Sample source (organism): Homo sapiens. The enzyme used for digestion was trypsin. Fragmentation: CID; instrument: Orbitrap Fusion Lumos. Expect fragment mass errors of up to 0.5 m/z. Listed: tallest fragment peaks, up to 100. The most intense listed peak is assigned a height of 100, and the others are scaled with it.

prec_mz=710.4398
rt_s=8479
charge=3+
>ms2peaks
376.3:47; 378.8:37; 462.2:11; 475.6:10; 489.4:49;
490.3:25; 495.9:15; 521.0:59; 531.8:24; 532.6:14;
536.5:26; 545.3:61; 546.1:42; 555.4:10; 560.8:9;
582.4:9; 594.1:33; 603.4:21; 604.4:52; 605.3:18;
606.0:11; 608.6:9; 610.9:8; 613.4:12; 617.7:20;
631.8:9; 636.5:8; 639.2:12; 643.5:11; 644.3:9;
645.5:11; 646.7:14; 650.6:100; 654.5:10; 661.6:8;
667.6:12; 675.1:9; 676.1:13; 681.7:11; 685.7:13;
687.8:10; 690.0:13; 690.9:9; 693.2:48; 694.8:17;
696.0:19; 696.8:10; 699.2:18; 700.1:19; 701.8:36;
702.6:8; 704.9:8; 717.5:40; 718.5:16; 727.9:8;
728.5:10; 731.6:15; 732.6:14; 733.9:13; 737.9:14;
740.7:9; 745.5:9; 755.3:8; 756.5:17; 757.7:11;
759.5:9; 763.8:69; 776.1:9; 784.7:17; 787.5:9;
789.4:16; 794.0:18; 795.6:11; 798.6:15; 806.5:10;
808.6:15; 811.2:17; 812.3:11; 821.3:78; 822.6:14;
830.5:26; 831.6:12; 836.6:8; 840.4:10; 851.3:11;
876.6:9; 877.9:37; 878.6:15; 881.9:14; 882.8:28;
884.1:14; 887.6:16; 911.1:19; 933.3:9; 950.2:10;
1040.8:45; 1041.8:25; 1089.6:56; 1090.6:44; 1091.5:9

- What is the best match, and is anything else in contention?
  [+229.1629]-RLAADFSVPLIIDIK[+229.1629]
How sure: confident

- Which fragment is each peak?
  650.6 b10++ | 821.3 b13++ | 763.8 b12++ | 545.3 b8++ | 521.0 y7++ | 1089.6 b8+ | 604.4 y3+ | 489.4 y2+ | 376.3 y1+ | 1040.8 y7+ | 1090.6 b8+ isotope | 717.5 y4+ | 378.8 b5++ | 877.9 b14++ | 594.1 b9++ | 830.5 y5+ | 1041.8 y7+ isotope | 605.3 y3+ isotope | 756.5 b5+ | 718.5 y4+ isotope | 495.9 b7++ | 831.6 y5+ isotope

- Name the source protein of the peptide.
  Multifunctional protein CAD (CAD, P27708), residues 1417 to 1431.

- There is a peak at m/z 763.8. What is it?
  The ion observed at m/z 763.8 is b12++. It represents the first 12 residues (RLAADFSVPLII), charge 2+.

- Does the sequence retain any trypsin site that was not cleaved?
  Number missed: 1, directly after R1.